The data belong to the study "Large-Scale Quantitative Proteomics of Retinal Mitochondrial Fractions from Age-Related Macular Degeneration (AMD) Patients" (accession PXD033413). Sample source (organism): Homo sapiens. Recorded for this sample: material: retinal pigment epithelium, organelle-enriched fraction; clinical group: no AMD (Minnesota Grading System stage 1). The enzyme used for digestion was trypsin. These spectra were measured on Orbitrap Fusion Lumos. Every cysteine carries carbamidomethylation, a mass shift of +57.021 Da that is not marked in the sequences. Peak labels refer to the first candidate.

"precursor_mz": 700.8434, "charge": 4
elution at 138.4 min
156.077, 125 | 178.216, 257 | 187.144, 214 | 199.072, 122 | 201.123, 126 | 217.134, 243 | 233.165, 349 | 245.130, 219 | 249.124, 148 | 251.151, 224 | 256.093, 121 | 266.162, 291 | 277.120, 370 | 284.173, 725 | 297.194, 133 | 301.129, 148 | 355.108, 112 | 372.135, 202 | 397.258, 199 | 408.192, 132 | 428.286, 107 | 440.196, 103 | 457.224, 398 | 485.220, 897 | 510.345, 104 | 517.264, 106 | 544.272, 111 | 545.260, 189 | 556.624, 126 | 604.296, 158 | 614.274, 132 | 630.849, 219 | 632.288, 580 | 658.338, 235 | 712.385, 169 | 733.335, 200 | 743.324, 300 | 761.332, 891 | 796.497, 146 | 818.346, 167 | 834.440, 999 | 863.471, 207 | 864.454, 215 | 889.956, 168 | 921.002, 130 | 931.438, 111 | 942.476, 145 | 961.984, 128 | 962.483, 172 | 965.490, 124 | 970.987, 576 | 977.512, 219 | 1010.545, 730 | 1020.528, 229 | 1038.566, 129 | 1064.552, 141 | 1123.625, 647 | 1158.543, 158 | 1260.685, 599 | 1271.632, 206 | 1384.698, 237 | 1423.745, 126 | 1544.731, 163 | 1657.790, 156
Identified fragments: {"217.134": "int(PF-28)", "245.130": "int(PF)", "249.124": "int(FE-28)", "251.151": "int(HL)", "266.162": "y2-18", "277.120": "int(FE)", "284.173": "y2", "301.129": "int(YH)", "372.135": "b4", "397.258": "y3", "408.192": "int(PFY)", "457.224": "a5", "485.220": "b5", "510.345": "y4", "556.624": "y14^3", "604.296": "a6", "614.274": "b6-18", "630.849": "y11^2", "632.288": "b6", "658.338": "int(PFYHL)", "712.385": "y12^2", "733.335": "a7", "743.324": "b7-18", "761.332": "b7", "834.440": "y14^2", "863.471": "y8", "889.956": "y15-18^2", "942.476": "y16^2", "961.984": "y17-18^2", "962.483": "y17-17^2", "970.987": "y17^2", "1010.545": "y9", "1020.528": "y18^2", "1123.625": "y10", "1260.685": "y11", "1423.745": "y12"}
Best match: CGPGLFEVGSEPFYHLFD[Dehydrated]GQALLHK
Confidence: 85%
Formula: C131H186N32O35S
Theoretical neutral mass: 2799.3479 Da
Precursor error: -1.2 ppm
Cleavages seen: 15 of 24
Source protein: Retinoid isomerohydrolase (RPE65, Q16518)
Residues: 45-69